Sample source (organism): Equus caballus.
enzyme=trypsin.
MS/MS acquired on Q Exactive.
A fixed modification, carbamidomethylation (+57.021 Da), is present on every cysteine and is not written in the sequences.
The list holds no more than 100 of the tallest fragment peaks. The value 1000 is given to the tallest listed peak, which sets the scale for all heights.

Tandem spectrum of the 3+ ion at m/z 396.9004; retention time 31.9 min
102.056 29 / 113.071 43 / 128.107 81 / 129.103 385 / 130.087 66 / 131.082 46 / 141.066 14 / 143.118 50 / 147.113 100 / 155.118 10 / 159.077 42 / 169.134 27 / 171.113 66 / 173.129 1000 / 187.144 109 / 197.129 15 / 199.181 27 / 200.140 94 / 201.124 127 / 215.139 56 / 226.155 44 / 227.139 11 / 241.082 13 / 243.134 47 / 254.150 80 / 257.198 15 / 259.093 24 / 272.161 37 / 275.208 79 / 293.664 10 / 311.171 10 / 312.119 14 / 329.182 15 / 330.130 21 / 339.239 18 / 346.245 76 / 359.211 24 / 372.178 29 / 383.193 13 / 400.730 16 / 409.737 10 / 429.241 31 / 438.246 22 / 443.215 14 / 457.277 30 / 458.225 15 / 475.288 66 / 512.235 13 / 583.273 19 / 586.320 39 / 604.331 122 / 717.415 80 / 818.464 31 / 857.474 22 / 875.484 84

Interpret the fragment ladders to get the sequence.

The precursor has m/z 396.9004 and charge 3+, which gives a neutral mass of 1187.679 Da.

y-ion ladder, read starting at the C-terminus, from H2O plus a proton (19.018):
y1 147.113: +128.095 = K
y2 275.208: +128.095 = K
y3 346.245: +71.037 = A
y4 475.288: +129.043 = E
y5 604.331: +129.043 = E
y6 717.415: +113.084 = L/I
y7 818.464: +101.049 = T
y8 875.484: +57.020 = G
Beyond the last y ion, up to the whole peptide (MH+): 313.20 = an unassigned stretch

That gives [gap 313.20]GTLEEAKK; these steps do not settle the rest. Mass does not tell L from I, so L stands for either.

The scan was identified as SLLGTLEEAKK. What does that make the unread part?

SLL accounts for the 313.20 gap (calc. 313.200).
Peptide mass: 1187.676 Da (calculated).

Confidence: 99%
Peak assignments:
102.056  E immonium
129.103  y1-H2O+
130.087  y1-NH3+
131.082  int(GT-CO)
141.066  int(GT-H2O)
143.118  int(LG-CO)
147.113  y1+
159.077  int(GT)
171.113  int(LG)
173.129  a2+
187.144  int(TL-CO)
197.129  int(TL-H2O)
200.140  int(AK)
201.124  b2+
215.139  int(TL)
241.082  int(EE-H2O)
243.134  int(LE)
254.150  int(LGT-H2O)
257.198  y2-H2O+
259.093  int(EE)
272.161  int(LGT)
275.208  y2+
293.664  y5-H2O++
311.171  int(EAK-H2O)
312.119  int(EEA-H2O)
329.182  int(EAK)
330.130  int(EEA)
346.245  y3+
359.211  y6++
372.178  int(LEE)
400.730  y7-H2O++
409.737  y7++
429.241  y8-H2O++
438.246  y8++
443.215  int(LEEA)
457.277  y4-H2O+
458.225  int(EEAK)
475.288  y4+
586.320  y5-H2O+
604.331  y5+
717.415  y6+
818.464  y7+
857.474  y8-H2O+
875.484  y8+